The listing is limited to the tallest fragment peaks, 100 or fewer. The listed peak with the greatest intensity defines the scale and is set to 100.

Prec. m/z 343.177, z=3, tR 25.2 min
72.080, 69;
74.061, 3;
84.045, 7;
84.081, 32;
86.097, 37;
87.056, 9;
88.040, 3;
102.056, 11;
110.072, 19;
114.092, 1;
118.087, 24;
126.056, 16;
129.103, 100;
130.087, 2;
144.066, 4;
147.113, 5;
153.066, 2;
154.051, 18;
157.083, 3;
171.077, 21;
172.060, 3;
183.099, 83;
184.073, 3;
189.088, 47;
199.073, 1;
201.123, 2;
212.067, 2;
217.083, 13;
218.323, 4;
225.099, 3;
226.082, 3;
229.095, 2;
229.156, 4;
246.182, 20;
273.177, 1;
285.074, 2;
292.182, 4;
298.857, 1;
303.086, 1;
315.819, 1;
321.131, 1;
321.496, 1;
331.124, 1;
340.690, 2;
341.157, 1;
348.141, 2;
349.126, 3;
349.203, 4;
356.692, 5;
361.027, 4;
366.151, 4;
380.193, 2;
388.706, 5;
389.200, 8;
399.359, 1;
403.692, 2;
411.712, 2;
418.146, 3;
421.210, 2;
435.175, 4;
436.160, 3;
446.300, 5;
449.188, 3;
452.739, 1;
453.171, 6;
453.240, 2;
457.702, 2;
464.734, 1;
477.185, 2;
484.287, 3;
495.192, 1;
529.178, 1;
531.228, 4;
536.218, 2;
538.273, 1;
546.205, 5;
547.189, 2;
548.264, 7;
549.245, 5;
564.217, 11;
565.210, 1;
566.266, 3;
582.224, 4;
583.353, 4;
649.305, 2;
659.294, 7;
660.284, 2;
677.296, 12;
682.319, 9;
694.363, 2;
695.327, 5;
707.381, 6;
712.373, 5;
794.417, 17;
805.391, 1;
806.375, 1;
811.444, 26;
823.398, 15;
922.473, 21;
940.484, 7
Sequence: SENNHSIKV
Estimated probability: 99%
Modified residues: none; Monoisotopic mass: 1026.5094 Da; Cleavages seen: 7 of 8; Stretches of unproven order: S6-I7
Matched peaks: 72.080 (immonium V), 84.045 (immonium E-H2O), 84.081 (immonium K-NH3), 86.097 (immonium L/I), 87.056 (immonium N), 102.056 (immonium E), 110.072 (immonium H), 118.087 (y1), 189.088 (a2), 199.073 (b2-H2O), 217.083 (b2), 229.156 (y2-NH3), 246.182 (y2), 292.182 (y5++), 331.124 (b3), 340.690 (y6-NH3++), 349.203 (y6++), 366.151 (internal NNH), 446.300 (y4), 495.192 (internal ENNH), 564.217 (b5-H2O), 565.210 (b5-NH3), 582.224 (b5), 583.353 (y5), 794.417 (y7-NH3), 811.444 (y7), 922.473 (y8-H2O), 940.484 (y8)

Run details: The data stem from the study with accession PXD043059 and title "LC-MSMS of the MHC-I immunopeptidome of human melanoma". The sample originates from Homo sapiens. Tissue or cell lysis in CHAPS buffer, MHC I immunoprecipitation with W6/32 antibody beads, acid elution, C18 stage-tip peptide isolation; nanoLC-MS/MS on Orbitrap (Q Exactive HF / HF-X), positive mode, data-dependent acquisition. Sample conditions: extract: MHC class I immunoprecipitated peptides. The peptides under study were measured in the absence of a protease digestion step.